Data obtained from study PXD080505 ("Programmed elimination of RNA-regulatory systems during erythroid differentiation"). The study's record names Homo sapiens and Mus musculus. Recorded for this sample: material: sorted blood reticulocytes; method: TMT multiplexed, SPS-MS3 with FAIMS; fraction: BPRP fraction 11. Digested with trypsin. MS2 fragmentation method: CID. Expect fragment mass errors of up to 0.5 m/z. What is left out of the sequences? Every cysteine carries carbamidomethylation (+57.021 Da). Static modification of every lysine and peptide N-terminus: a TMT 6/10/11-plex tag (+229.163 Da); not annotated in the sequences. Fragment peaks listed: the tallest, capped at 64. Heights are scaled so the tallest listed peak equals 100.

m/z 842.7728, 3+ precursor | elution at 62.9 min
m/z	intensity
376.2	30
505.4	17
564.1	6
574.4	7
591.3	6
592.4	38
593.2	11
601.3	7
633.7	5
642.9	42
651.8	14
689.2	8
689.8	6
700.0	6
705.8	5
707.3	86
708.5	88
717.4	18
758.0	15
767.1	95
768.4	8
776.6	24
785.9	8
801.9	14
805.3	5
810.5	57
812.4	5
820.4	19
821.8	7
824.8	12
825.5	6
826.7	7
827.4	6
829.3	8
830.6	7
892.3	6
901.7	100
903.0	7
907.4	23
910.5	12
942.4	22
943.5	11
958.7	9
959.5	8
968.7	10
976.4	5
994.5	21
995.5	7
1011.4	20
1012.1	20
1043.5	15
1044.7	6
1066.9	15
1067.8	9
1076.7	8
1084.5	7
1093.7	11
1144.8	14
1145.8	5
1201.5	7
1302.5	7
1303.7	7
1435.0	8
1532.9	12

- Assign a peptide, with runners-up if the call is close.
  IADGNEITTGTMVSSIDSEK 99%

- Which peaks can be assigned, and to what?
  - y(1), 376.2
- y(2), 505.4
- y(3)-H2O, 574.4
- y(3), 592.4
- y(3) isotope, 593.2
- b(10)++, 601.3
- b(11)-H2O++, 642.9
- b(11)++, 651.8
- y(4), 707.3
- b(12)-H2O++, 708.5
- b(12)++, 717.4
- b(13)-H2O++, 758.0
- b(13)++, 767.1
- b(14)-H2O++ or b(14)-NH3++, 801.9
- b(14)++, 810.5
- b(6)-NH3, 812.4
- y(5), 820.4
- b(6), 829.3
- b(16)-H2O++, 901.7
- y(6), 907.4
- b(16)++, 910.5
- b(7), 942.4
- b(7) isotope, 943.5
- y(7)-H2O, 976.4
- y(7), 994.5
- y(7) isotope, 995.5
- b(18)++, 1011.4
- b(8), 1043.5
- y(8), 1093.7
- b(10), 1201.5
- b(11), 1302.5
- b(11) isotope, 1303.7

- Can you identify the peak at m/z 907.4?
  The ion at m/z 907.4 is y(6), corresponding to the last 6 residues (SIDSEK), charge 1+.